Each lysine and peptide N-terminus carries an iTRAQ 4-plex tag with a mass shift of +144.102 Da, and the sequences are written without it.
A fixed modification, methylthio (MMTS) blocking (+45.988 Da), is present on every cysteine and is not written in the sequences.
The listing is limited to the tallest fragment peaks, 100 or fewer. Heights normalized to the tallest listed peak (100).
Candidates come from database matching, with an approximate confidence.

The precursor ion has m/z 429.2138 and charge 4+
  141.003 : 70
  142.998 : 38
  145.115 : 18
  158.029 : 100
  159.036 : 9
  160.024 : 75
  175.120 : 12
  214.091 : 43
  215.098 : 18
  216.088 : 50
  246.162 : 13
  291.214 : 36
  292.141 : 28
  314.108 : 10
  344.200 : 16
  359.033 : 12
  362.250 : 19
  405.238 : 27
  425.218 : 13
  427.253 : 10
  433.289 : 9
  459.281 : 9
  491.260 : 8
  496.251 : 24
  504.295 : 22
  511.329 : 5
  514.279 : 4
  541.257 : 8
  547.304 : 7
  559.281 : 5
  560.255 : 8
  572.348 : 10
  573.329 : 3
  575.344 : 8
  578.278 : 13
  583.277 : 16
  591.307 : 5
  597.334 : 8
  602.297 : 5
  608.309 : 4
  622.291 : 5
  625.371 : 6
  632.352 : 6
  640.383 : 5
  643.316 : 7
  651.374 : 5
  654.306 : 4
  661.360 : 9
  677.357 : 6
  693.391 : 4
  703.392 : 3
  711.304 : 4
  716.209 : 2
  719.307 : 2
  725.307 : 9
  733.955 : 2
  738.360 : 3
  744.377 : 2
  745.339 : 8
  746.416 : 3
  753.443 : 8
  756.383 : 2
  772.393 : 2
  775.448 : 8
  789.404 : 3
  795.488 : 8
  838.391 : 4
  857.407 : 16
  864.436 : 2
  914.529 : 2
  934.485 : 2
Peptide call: AAGM(ox)SM(ox)IPTSTGAAK
Chance of being right: 90%
Modified residues: oxidation on M4 and oxidation on M6 | Calculated mass: 1712.8681 Da | Precursor mass error: -24.5 ppm | Backbone bonds with an ion: 7 of 14 | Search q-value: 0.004 | Measured neutral mass: 1712.826 Da | Stretches of unproven order: A1-G3, M4-S5, P8-G12
Ion assignments: y1 = 291.21, b3 = 344.20, y2 = 362.25, y3 = 433.29, b5-H2O = 560.26, b5 = 578.28, y6-NH3 = 661.36, b6 = 725.31, b7 = 838.39

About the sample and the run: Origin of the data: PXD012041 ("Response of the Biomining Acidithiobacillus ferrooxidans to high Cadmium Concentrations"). The sample derives from Acidithiobacillus ferrooxidans ATCC 53993. Experimental condition: strain: ATCC 53993; material: cells; itraq mix: control (114), adapted to 100 mM CdSO4 (115), 60 min shock in 75 mM CdSO4 (116). The proteins were cleaved with trypsin. Data were collected on TripleTOF 5600.